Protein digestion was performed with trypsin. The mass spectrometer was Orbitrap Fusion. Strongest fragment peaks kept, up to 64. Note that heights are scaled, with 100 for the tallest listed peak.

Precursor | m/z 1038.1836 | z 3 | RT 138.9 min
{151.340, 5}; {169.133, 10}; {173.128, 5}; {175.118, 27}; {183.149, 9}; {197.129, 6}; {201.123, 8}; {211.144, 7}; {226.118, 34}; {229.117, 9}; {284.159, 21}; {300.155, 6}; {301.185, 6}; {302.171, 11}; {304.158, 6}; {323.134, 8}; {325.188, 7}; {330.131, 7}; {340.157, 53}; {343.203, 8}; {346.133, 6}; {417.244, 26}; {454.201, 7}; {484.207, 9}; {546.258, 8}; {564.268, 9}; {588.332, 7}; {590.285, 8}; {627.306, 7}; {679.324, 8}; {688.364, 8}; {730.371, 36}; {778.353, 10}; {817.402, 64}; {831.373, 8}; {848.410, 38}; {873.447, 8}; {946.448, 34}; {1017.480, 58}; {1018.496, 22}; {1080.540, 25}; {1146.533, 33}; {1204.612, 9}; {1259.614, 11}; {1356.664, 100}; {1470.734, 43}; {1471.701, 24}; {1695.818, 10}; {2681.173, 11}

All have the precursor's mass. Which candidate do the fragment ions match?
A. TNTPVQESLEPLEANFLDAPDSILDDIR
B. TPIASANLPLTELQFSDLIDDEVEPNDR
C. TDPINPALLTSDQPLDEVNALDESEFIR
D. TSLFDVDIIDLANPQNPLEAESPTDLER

D, TSLFDVDIIDLANPQNPLEAESPTDLER.

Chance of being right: 99%
Matched peaks:
m/z 173.128: internal SL-CO
m/z 175.118: y1
m/z 183.149: internal PL-CO
m/z 201.123: internal SL
m/z 211.144: internal PL
m/z 226.118: internal PQ
m/z 229.117: internal DI
m/z 284.159: b3-H2O
m/z 300.155: internal DLA
m/z 302.171: b3
m/z 304.158: y2
m/z 325.188: internal NPL
m/z 330.131: internal DVD
m/z 417.244: y3
m/z 454.201: internal NPQN
m/z 546.258: b5-H2O
m/z 564.268: b5
m/z 730.371: y6
m/z 778.353: b7
m/z 817.402: y7
m/z 848.410: y15++
m/z 873.447: b8-H2O
m/z 946.448: y8
m/z 1017.480: y9
m/z 1146.533: y10
m/z 1259.614: y11
m/z 1356.664: y12
m/z 1695.818: y15